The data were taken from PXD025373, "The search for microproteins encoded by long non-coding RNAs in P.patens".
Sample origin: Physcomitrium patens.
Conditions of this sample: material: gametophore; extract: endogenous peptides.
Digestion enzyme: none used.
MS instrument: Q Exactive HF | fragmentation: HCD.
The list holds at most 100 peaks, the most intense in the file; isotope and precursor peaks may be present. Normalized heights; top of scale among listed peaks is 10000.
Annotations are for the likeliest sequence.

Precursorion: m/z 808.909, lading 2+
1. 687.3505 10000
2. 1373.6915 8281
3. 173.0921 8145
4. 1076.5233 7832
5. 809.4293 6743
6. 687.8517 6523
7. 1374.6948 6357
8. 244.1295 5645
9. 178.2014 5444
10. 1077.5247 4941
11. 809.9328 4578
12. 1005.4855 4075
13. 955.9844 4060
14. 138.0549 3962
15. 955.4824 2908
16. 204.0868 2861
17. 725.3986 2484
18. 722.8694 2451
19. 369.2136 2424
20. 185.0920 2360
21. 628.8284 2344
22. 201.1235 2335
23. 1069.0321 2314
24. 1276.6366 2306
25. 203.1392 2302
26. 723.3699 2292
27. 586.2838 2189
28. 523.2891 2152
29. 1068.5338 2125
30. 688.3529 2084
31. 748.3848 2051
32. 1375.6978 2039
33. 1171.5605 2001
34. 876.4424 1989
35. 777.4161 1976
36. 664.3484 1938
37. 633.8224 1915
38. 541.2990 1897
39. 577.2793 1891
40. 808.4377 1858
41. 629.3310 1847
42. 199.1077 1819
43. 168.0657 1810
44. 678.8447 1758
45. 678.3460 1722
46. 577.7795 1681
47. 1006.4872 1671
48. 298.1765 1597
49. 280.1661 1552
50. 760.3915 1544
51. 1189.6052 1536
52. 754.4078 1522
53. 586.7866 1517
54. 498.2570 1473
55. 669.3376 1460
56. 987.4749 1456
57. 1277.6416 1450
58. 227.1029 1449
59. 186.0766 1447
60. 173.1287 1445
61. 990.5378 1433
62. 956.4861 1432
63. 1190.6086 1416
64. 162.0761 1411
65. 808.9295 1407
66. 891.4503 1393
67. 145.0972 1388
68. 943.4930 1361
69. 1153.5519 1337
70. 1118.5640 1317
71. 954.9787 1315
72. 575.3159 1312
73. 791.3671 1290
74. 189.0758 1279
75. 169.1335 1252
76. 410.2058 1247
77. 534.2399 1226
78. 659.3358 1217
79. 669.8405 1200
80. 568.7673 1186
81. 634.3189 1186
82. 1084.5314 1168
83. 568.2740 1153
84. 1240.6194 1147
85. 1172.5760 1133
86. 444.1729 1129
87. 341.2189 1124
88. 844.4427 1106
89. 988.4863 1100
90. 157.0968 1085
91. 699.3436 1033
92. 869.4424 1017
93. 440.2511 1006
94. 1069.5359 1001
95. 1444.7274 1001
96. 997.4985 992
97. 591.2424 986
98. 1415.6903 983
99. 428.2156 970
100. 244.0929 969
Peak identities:
203.14 y2 +LA
748.38 y8
876.44 y9 +Q
1005.49 y10 +E
1076.52 y11 +A
1189.61 y12 +I
1276.64 y13 +S
1373.69 y14 +P
687.35 y14(2+)
1444.73 y15 +A
722.87 y15(2+)
173.09 b2 +TA
244.13 b3 +A
428.22 b5 +PS
541.30 b6 +I
869.44 b9 +AEQ
1240.62 b13
987.47 y10-H2O
678.35 y14-H2O(2+)
410.21 b5-H2O
523.29 b6-H2O
145.10 a2
157.10 internal-PS-CO
173.13 internal-SI-CO
185.09 internal-PS
201.12 internal-SI
244.09 internal-GAD
280.17 internal-PSI-H2O
298.18 internal-PSI
369.21 internal-APSI
498.26 internal-PSIAE
678.84 y14-H2O(2+) iso1
687.85 y14(2+) iso1
688.35 y14(2+) iso2
723.37 y15(2+) iso1
988.49 y10-H2O iso1
1006.49 y10 iso1
1077.52 y11 iso1
1190.61 y12 iso1
1277.64 y13 iso1
1374.69 y14 iso1
1375.70 y14 iso2
Sequences that fit:
1. TAAPSIAEQKGADSSLA - 0.99
Elemental formula: C67H113N19O27; Explained intensity: 53%; Bonds covered: 10 of 16; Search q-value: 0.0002; Order not shown by the fragments: T1-A2, K10-D13, L16-A17